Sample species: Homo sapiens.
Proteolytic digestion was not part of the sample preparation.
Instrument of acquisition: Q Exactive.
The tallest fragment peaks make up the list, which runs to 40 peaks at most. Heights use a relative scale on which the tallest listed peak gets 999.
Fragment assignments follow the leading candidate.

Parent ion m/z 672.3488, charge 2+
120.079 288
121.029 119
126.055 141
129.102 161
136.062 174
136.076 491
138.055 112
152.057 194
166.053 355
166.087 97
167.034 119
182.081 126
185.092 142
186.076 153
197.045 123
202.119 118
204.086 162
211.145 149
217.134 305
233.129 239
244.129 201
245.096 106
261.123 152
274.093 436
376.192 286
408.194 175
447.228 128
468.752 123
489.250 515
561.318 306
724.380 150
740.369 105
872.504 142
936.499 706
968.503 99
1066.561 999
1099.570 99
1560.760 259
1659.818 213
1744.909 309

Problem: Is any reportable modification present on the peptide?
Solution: Yes. Reportable: oxidation on M12.

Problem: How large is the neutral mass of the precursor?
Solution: In daltons, 1342.683, from (m/z − 1.00728) × 2.

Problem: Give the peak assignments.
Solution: F immonium = 120.08 | Y immonium = 136.08 | y(1) = 166.05 | a(2) = 217.13 | y(3) = 376.19 | b(3) = 408.19 | y(4) = 447.23 | y(9)²⁺ = 468.75 | int. PVGVHA = 561.32 | y(7) = 740.37 | y(9)-CH4SO = 872.50 | y(9) = 936.50 | b(9) = 968.50 | y(10) = 1099.57

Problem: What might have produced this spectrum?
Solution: FPYPVGVHAPLM[Oxidation] (secure)

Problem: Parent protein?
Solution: Protein SCAF11 (SCAF11, Q99590), residues 1229 to 1240.

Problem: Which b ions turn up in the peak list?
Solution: b3 and b9.

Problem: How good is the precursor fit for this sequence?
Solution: Since the calculated m/z is 672.3445, the error works out to +6.4 ppm.